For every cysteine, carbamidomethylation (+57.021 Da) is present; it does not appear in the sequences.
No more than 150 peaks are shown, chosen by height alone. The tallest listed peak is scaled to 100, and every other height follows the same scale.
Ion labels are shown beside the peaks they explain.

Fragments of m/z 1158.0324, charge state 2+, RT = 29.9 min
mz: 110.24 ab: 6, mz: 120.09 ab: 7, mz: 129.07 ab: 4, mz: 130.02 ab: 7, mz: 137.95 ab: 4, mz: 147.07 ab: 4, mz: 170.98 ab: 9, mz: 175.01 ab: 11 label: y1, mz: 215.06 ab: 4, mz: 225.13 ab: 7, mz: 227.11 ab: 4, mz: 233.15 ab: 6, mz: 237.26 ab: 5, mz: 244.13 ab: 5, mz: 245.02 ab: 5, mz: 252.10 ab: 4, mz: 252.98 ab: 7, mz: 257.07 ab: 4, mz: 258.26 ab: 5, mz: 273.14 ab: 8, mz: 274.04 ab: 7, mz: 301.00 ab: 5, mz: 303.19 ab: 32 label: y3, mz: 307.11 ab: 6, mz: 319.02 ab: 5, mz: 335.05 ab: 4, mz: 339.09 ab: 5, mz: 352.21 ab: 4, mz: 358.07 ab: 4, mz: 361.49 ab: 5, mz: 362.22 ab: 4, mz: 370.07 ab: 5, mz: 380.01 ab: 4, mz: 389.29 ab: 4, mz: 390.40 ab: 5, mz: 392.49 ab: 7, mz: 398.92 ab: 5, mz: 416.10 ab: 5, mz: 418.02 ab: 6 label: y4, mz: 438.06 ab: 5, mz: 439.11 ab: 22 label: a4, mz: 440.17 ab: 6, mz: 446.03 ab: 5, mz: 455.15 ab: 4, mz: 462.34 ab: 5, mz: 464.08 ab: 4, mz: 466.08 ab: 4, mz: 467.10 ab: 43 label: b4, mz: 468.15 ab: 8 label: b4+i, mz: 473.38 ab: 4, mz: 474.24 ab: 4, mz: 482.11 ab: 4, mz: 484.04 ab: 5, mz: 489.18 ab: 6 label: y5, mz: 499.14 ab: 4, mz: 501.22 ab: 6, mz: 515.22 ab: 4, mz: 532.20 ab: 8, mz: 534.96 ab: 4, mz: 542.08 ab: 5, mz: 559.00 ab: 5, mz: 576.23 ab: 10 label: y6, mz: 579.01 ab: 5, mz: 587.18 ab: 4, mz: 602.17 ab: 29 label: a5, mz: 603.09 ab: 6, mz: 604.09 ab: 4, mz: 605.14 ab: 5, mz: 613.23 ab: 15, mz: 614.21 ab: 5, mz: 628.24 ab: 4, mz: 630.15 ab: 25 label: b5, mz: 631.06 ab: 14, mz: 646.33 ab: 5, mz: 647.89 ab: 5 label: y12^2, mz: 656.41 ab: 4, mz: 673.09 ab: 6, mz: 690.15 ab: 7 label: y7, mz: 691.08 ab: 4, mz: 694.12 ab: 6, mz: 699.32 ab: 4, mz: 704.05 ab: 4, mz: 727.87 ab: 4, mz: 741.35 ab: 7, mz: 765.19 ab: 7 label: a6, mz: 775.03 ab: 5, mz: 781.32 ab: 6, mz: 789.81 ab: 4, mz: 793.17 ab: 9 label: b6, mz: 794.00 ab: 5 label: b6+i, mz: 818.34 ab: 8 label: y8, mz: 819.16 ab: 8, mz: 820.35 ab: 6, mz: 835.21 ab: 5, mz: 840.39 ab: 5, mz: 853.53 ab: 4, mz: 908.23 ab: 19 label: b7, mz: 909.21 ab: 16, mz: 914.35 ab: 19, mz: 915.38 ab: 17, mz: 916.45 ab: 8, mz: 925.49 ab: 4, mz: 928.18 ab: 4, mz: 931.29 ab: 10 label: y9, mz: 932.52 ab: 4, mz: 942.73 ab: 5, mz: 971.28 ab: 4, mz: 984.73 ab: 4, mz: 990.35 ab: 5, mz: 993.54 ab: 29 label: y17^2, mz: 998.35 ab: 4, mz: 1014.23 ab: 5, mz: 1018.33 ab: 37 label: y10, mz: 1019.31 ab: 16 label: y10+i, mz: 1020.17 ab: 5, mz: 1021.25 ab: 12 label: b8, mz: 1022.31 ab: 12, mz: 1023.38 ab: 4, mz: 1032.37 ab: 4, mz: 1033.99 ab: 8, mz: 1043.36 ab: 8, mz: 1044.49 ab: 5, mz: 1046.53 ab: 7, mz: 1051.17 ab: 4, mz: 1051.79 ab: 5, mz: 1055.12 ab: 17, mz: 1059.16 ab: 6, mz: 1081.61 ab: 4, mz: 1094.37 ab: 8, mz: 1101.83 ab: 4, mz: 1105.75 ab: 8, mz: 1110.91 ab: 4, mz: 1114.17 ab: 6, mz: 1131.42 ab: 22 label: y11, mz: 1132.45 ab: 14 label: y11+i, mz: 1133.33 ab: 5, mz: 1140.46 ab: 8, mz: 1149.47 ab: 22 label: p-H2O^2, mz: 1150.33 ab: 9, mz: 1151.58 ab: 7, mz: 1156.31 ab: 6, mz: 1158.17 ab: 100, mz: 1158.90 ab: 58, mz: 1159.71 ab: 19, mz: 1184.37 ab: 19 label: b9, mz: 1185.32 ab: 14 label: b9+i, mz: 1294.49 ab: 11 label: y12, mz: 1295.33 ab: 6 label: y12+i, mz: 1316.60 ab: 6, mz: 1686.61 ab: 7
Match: DVDHYYDLYLSLQNSADAGR
Probability: 0.99
Lower-ranked matches: n/a
Molecular formula: C101H147N27O36
Theoretical neutral mass: 2314.0502 Da
Mass error: +0.0 ppm
Bond coverage: 16 of 19
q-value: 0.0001
Protein match: Inhibitor of growth protein (Dmel\CG7379, Q9VEF5)
Location: 52-71
Neutral mass: 2314.050 Da
Order not shown by the fragments: D1-D3, A18-G19

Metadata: The study covers Drosophila melanogaster and Homo sapiens. Recorded for this sample: strain: S2. The proteins were cleaved with trypsin. The experiment used Orbitrap Fusion as its mass spectrometer. Fragments were measured at unit resolution, so match them within 0.5 m/z.